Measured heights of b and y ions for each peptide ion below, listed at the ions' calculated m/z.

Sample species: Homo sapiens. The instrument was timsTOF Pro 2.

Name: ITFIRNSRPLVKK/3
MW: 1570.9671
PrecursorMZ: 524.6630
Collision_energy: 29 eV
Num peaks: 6
494.788 46 b8^2
584.413 40 y5
649.391 100 b11^2
679.425 55 y11^2
713.438 69 b12^2
729.949 32 y12^2

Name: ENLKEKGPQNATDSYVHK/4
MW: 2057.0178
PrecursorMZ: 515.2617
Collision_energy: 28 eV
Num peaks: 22
284.172 59 y2
374.685 61 y6^2
383.240 39 y3
425.209 62 y7^2
512.775 47 b9^2
517.749 40 y9^2
546.303 49 y4
569.796 64 b10^2
605.315 53 b11^2
614.314 59 b5
633.336 100 y5
655.839 46 b12^2
713.352 51 b13^2
742.409 32 b6
748.362 27 y6
787.384 69 y14^2
849.410 16 y7
851.431 36 y15^2
920.447 23 y8
1024.542 29 b9
1138.585 40 b10
1162.549 26 y10

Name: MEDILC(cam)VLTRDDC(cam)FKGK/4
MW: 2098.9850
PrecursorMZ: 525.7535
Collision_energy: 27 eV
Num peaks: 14
376.117 52 b3
377.681 67 y6^2
513.245 100 y8^2
563.769 70 y9^2
602.285 64 b5
620.311 81 y10^2
669.845 73 y11^2
731.339 25 b12^2
749.861 99 y12^2
762.316 57 b6
806.403 87 y13^2
861.384 51 b7
862.945 62 y14^2
869.382 46 y7